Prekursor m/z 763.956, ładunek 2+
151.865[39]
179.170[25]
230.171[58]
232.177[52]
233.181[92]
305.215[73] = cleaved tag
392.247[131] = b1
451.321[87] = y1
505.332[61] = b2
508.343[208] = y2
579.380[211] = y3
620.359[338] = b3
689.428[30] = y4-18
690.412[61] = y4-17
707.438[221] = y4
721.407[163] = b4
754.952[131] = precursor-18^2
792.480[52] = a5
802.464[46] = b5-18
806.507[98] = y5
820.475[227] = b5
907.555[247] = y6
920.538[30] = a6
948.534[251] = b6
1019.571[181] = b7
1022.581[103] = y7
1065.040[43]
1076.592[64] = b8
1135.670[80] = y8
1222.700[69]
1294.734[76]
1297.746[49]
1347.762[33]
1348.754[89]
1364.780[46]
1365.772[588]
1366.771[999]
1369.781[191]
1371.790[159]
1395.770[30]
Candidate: (tmtpro)-SLDTVQAGK(tmtpro)
Probability: 0.99
PTMs: a TMTpro tag on the N-terminus and a TMTpro tag on K9; Calculated mass: 1525.8961 Da; Bonds covered: 8 of 8; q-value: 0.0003; Protein: HEAT repeat-containing protein 5B (Heatr5b, Q8C547); Species: Mus musculus; Specificity: one end was not made by the enzyme; Order not fixed by the main ion series: none

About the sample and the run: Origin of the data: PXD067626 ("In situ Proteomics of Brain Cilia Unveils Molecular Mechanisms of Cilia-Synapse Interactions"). Species sampled: Mus musculus. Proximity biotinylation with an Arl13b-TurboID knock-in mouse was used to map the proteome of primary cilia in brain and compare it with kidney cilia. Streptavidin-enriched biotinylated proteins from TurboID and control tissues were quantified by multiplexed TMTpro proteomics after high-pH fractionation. Recorded for this sample: extract: streptavidin-enriched biotinylated proteins; fraction: fraction 6. Proteins were digested with trypsin. MS/MS fragmentation: HCD.